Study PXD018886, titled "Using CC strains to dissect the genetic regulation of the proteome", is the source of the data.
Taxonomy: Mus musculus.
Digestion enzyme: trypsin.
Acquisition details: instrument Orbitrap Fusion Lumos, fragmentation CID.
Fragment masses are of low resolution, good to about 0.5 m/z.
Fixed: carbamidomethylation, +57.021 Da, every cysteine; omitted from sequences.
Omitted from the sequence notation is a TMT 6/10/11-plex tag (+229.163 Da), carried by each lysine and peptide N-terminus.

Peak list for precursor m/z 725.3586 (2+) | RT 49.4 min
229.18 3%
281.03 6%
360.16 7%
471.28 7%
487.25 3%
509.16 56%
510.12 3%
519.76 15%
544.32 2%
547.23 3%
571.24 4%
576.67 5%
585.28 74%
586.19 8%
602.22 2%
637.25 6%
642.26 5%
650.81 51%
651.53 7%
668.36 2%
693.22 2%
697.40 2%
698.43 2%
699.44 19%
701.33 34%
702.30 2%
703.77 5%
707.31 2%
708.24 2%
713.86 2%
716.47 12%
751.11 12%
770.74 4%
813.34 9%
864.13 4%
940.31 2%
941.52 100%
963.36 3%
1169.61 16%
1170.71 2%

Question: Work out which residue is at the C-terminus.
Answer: That is methionine (M).

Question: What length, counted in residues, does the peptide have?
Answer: 11 amino acid residues.

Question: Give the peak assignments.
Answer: y2 281.03, b3 487.25, y4 509.16, y4 M+1 510.12, y5 637.25, b5 699.44, p-H2O++ 716.47, y6 751.11, b6 813.34, b7 941.52, y8 963.36, b9 1169.61, b9 M+1 1170.71

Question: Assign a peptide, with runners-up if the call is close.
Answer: AGEVINQPMMM [99%]

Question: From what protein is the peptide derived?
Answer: Vinculin (Vcl, Q64727), residues 890 to 900.

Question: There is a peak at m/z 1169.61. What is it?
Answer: That peak, m/z 1169.61, is b9: the first 9 residues (AGEVINQPM), charge 1+.

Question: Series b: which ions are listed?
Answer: b3, b5, b6, b7 and b9.

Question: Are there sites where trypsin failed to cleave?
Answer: None.